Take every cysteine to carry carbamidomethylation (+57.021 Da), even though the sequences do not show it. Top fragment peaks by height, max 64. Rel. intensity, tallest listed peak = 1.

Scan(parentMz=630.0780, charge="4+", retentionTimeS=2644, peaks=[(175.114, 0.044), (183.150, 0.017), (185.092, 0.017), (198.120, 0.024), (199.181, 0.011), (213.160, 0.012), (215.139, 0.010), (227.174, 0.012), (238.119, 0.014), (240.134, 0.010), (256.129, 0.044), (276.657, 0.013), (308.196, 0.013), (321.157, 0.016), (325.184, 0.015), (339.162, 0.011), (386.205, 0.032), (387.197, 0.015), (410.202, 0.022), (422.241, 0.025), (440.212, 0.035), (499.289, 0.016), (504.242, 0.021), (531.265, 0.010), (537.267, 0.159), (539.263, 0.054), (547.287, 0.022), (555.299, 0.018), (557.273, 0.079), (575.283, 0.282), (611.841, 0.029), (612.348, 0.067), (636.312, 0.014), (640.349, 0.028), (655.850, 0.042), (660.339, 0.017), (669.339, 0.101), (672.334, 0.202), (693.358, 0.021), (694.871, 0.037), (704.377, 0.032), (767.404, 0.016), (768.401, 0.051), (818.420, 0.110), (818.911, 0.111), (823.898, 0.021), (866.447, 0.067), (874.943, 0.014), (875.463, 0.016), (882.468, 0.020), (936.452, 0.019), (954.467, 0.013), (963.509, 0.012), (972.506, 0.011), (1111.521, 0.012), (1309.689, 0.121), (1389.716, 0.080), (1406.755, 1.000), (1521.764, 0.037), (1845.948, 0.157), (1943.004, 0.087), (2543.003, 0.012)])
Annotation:
y(5): 640.349
y(7): 866.447
y(9)^2: 555.299
y(10)^2: 611.841
y(11): 1309.689
y(12): 1406.755
y(13): 1521.764
y(14)^2: 818.420
y(16): 1845.948
y(17): 1943.004
b(3): 240.134
b(6): 575.283
b(7): 672.334
b(9): 882.468
b(11): 1111.521
b(17)^2: 874.943
y(12)-NH3: 1389.716
y(12)-H2O^2: 694.871
y(17)-NH3^2: 963.509
b(5)-H2O: 410.202
b(6)-H2O: 557.273
a(6): 547.287
PS internal: 185.092
PAS-H2O internal: 238.119
PAS internal: 256.129
PPI internal: 308.196
PIN internal: 325.184
PPIN internal: 422.241
PIND internal: 440.212
PASTF internal: 504.242
PPIND internal: 537.267
Sequence: APASTFPPINDPSLSRPEHTNIR (prob. 99%)
Modifications: none | Formula: C110H173N33O35 | Precursor mass error: +2.3 ppm | Intensity explained: 76% | Cleavages seen: 12 of 22 | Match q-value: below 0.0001 | Source protein: SRP54-type proteins GTP-binding domain-containing protein (SMACR_09270, A0A8S8ZII5) | Species: Sordaria macrospora | Order not fixed by the main ion series: A1-A3, S4-F6, P8-I9, S15-R16, H19-R23

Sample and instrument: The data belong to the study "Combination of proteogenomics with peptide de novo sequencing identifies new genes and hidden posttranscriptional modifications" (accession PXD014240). The sample material stems from Sordaria macrospora. Experimental condition: strain: R19027 (wild type); genotype: wild type; genome: PRJNA391581; material: mycelium; time: 7 days; medium: BMM liquid medium; method: trypsin digestion, pH 8. Protein cleavage by trypsin.